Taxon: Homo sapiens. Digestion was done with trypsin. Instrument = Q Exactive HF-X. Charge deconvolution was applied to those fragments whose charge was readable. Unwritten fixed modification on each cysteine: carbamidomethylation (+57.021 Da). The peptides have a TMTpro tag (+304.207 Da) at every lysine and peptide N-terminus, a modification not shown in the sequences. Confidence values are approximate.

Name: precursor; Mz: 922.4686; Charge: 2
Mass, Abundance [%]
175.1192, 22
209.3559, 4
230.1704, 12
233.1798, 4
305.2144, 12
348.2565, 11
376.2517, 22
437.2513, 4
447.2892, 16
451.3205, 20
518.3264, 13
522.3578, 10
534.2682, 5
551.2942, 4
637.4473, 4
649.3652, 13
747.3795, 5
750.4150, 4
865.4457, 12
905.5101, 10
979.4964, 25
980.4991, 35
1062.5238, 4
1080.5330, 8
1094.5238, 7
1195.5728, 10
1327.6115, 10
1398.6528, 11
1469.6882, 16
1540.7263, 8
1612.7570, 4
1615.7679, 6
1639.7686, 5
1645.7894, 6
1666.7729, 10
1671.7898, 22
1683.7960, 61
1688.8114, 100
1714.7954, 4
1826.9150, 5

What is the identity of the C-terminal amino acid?
That is arginine (R).

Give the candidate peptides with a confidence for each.
AAAMTDNTNVNYVR
Confidence: almost certain
Alternative assignments: none found

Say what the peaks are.
  175.1192 y1
  437.2513 y3
  551.2942 y4
  1094.5238 y9
  1195.5728 y10
  376.2517 b1
  447.2892 b2
  518.3264 b3
  649.3652 b4
  750.4150 b5
  865.4457 b6
  1080.5330 b8
  534.2682 y4-NH3
  747.3795 y6-NH3
  1062.5238 b8-H2O
  348.2565 a1
  305.2144 whole tag